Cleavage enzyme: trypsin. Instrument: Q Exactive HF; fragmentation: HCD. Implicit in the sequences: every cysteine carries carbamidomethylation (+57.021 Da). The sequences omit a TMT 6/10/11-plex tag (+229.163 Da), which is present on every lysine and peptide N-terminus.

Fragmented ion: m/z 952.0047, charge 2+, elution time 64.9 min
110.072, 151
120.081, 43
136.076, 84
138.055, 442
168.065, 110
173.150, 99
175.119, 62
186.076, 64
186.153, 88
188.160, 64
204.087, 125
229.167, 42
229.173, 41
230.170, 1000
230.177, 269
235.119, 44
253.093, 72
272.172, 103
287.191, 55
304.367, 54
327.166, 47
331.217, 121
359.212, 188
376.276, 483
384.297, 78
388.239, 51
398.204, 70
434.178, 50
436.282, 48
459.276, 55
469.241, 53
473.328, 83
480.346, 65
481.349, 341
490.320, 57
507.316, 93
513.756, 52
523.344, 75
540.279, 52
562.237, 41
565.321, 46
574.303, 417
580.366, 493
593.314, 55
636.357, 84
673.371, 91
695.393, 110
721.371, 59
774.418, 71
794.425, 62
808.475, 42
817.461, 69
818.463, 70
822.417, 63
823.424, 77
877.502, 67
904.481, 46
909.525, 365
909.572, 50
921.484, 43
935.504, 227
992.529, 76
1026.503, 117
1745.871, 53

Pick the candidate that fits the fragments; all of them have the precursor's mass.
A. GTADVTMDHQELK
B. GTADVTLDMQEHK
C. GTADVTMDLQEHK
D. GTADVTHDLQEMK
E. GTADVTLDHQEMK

It's D: GTADVTHDLQEMK. Ion matches (b and y): 7 for A, 7 for B, 7 for C, 13 for D and 9 for E.

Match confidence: 99%
Annotated peaks: 376.276 y1 | 507.316 y2 | 636.357 y3 | 877.502 y5 | 992.529 y6 | 287.191 b1 | 388.239 b2 | 459.276 b3 | 574.303 b4 | 673.371 b5 | 774.418 b6 | 1026.503 b8 | 513.756 b8++ | 110.072 immonium H | 230.170 tag ion